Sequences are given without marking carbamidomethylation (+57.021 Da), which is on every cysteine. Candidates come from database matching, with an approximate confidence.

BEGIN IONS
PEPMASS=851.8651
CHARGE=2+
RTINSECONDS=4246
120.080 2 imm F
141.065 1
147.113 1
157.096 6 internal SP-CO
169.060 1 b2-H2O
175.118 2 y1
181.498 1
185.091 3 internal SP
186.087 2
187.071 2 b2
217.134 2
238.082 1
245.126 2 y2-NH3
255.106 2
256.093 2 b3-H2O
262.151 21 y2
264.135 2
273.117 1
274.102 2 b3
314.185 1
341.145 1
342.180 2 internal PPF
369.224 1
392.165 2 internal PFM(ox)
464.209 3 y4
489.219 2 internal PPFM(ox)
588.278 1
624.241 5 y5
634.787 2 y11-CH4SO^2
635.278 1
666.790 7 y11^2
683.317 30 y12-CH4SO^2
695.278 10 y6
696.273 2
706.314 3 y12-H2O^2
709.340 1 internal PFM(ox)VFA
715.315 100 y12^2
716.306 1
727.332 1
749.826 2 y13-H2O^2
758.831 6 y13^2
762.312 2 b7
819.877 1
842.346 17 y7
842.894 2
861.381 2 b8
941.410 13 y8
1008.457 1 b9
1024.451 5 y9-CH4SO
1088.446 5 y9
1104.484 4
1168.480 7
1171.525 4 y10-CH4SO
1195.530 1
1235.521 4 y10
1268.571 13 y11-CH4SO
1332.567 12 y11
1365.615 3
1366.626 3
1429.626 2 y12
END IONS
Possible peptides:
1. GQ(deam)SPPFM(ox)VFACSDSR	very high
Monoisotopic mass: 1701.7127 Da; Mass error: +1.7 ppm; Bond coverage: 12 of 14; Order not fixed by the main ion series: G1-Q2, S12-D13

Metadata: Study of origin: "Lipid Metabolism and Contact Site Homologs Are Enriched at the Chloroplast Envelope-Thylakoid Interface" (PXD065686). Sample source (organism): Lathyrus oleraceus. Sample conditions: material: chloroplast membrane fraction; extract: sucrose gradient membrane fraction, in-gel tryptic digest. The proteins were cleaved with trypsin. Acquired on Orbitrap Eclipse.